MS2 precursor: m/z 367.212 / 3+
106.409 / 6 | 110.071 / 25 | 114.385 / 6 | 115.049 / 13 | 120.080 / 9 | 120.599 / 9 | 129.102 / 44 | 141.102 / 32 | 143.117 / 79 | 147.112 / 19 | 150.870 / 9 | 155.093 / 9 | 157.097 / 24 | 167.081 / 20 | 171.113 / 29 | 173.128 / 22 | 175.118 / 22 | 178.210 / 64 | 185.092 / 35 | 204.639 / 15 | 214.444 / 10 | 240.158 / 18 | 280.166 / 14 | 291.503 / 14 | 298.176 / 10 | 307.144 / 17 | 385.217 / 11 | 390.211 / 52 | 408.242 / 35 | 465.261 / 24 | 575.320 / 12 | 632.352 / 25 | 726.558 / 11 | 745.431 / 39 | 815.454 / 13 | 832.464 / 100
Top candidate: VAPSLK[+114.0429]SQR, secure
Modified residues: a diglycine remnant of ubiquitin on K6
Monoisotopic mass: 1098.6146 Da
Intensity explained: 53%
Backbone bonds with an ion: 6 of 8
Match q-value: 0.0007
Protein: Protein ERGIC-53 (LMAN1, P49257)
Residues: 82-90
Taxon: Homo sapiens
Ion assignments: [(143.117, "a2"), (157.097, "int PS-CO"), (167.081, "int PS-H2O"), (171.113, "b2"), (175.118, "y1"), (185.092, "int PS"), (280.166, "int PSL-H2O"), (298.176, "int PSL"), (390.211, "y3"), (465.261, "y7²⁺"), (632.352, "y4"), (745.431, "y5"), (832.464, "y6")]

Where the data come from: This sample is of Homo sapiens origin. Sample details: strain: HEK293T; material: cells; genotype: mysterin ATPase mutant (K2426A/K2775A) overexpression; extract: K-ε-GG ubiquitin remnant peptide enrichment. For digestion, trypsin was used. MS2 spectra: HCD, acquired on Orbitrap Fusion Lumos.